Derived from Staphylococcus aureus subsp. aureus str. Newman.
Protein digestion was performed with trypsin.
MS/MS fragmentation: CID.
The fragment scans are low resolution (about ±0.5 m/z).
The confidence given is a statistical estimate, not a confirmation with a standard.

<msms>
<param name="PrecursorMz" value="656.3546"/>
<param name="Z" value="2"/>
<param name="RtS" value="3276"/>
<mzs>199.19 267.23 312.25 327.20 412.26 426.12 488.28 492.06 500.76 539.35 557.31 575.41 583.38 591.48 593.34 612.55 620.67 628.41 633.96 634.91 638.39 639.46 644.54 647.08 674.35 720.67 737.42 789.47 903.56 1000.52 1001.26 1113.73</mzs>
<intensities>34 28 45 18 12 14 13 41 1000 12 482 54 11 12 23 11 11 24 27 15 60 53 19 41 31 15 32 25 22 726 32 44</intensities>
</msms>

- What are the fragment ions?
  488.28 [y4] | 575.41 [y5 +S] | 674.35 [y6 +V] | 789.47 [y7 +D] | 903.56 [y8 +N] | 1000.52 [y9 +P] | 500.76 [y9++] | 1113.73 [y10 +I] | 557.31 [y10++] | 199.19 [b2 +VV] | 312.25 [b3 +I] | 638.39 [b6 +PND] | 737.42 [b7 +V]

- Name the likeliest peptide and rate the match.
  - VVIPNDVSNQAR	0.99

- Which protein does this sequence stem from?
  Lipoprotein (NWMN_0428, A0A0H3K722), residues 125 to 136.